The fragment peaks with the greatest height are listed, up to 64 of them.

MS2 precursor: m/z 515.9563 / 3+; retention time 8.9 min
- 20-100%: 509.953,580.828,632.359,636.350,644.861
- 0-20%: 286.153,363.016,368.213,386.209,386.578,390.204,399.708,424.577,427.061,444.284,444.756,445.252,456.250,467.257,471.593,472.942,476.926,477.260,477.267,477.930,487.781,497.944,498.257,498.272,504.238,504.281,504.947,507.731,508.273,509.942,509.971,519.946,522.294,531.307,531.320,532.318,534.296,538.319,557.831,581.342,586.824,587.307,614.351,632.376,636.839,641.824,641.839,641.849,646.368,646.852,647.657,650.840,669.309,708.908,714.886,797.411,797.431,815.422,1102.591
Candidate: EKQSVDKVTSPTKV
Estimated probability: 0.99
PTMs: none; Calculated monoisotopic mass: 1544.8410 Da; Error: +3.9 ppm; Backbone bonds with an ion: 10 of 13; Species: Mus musculus; Precursor neutral mass: 1544.847 Da; Residues the ladder does not order: S4-V5, D6-K7, P11-T12
What each peak is:
* 386.21 = b3
* 399.71 = b7-NH3++
* 444.28 = y4
* 472.94 = y13+++
* 487.78 = y9++
* 508.27 = b9++
* 509.95 = precursor-H2O+++
* 531.32 = y5
* 580.83 = y11++
* 614.35 = y6-H2O
* 632.36 = y6
* 636.35 = y12-NH3++
* 641.84 = b12-H2O++
* 644.86 = y12++
* 650.84 = b12++
* 669.31 = b6-H2O
* 708.91 = y13++
* 714.89 = b13++
* 797.41 = b7-H2O
* 815.42 = b7
* 1102.59 = b10

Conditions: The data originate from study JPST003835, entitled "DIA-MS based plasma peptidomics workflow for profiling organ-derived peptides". The analysed material came from Mus musculus. The analysis was done without digesting the sample with a protease. Spectrometer: timsTOF HT.